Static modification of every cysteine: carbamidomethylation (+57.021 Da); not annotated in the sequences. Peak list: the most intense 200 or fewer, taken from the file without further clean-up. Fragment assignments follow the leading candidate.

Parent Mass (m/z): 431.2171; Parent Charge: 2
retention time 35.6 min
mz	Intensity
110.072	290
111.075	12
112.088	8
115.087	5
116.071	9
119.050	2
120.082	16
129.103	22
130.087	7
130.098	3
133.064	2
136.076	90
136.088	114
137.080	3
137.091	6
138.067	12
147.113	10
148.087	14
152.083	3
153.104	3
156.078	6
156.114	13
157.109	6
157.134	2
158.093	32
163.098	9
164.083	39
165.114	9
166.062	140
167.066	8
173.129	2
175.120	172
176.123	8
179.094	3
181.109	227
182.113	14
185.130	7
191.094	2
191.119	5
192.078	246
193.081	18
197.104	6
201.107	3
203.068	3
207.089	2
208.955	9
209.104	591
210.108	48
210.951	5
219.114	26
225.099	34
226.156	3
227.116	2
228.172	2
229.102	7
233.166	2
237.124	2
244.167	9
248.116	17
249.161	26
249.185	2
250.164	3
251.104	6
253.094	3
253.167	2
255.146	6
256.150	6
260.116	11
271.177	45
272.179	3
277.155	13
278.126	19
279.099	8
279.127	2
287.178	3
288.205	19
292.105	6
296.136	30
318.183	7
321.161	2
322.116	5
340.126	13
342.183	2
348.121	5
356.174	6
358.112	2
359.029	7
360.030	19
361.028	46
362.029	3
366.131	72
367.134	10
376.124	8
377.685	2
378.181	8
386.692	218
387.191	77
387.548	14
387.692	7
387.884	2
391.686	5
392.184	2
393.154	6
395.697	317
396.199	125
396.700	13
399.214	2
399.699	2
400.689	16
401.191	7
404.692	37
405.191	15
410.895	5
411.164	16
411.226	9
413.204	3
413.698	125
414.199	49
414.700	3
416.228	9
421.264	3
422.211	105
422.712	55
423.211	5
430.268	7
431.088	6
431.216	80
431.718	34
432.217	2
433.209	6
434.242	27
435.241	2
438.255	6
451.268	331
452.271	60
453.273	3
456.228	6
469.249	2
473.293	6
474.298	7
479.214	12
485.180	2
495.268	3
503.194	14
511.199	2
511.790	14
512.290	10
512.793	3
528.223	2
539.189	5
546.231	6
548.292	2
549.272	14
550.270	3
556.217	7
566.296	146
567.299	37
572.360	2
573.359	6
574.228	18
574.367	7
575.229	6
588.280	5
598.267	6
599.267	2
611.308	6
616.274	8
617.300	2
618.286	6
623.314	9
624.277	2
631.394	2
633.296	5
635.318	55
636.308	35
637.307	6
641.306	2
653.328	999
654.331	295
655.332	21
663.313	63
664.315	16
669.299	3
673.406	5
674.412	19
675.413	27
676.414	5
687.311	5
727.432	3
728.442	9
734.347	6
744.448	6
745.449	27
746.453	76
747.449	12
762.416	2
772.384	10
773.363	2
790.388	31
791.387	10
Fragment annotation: y1 +R = 175.120, y2 +I = 288.205, y3 +Y = 451.268, y4 +D = 566.296, y5 +S = 653.328, y6 +H = 790.388, y6^2+ = 395.697, b2 +AH = 209.104, b3 +S = 296.136, b4 +D = 411.164, b5 +Y = 574.228, b6 +I = 687.311, y1-18 = 157.109, y1-17 = 158.093, y2-17 = 271.177, y3-17 = 434.242, y4-17 = 549.272, y5-18 = 635.318, y6-18 = 772.384, y6-17 = 773.363, y6-18^2+ = 386.692, b2-18 = 191.094, b3-18 = 278.126, b4-18 = 393.154, b5-18 = 556.217, b6-18 = 669.299, a2 = 181.109, a5 = 546.231, precursor-18^2+ = 422.211, precursor^2+ = 431.216, internal HS-28 = 197.104, internal SD = 203.068, internal HS-18 = 207.089, internal HS = 225.099, internal YI-28 = 249.161, internal DY-28 = 251.104, internal YI = 277.155, internal DY = 279.099, internal HSD-18 = 322.116, internal HSD = 340.126, internal SDY-18 = 348.121, internal SDY = 366.131, internal DYI = 392.184, internal SDYI = 479.214, internal HSDY = 503.194, imm(H) = 110.072, imm(R-17) = 112.088, imm(Y) = 136.076, imm(H) iso1 = 111.075, imm(Y) iso1 = 137.080, y1 iso1 = 176.123, a2 iso1 = 182.113, b2 iso1 = 210.108, internal YI-28 iso1 = 250.164, y2-17 iso1 = 272.179, b3-18 iso1 = 279.127, internal SDY iso1 = 367.134, y6-18^2+ iso1 = 387.191, y6-18^2+ iso2 = 387.692, y6^2+ iso1 = 396.199, y6^2+ iso2 = 396.700, precursor-18^2+ iso1 = 422.712, precursor-18^2+ iso2 = 423.211, precursor^2+ iso1 = 431.718, precursor^2+ iso2 = 432.217, y3-17 iso1 = 435.241, y3 iso1 = 452.271, y3 iso2 = 453.273, y4 iso1 = 567.299, b5 iso1 = 575.229, y5 iso1 = 654.331, y5 iso2 = 655.332, y6 iso1 = 791.387
Candidates, best first:
  AHSDYIR (0.99)
PTMs: none | Share of listed intensity explained: 74%

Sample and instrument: Organism: Homo sapiens. Peptides were fragmented with HCD.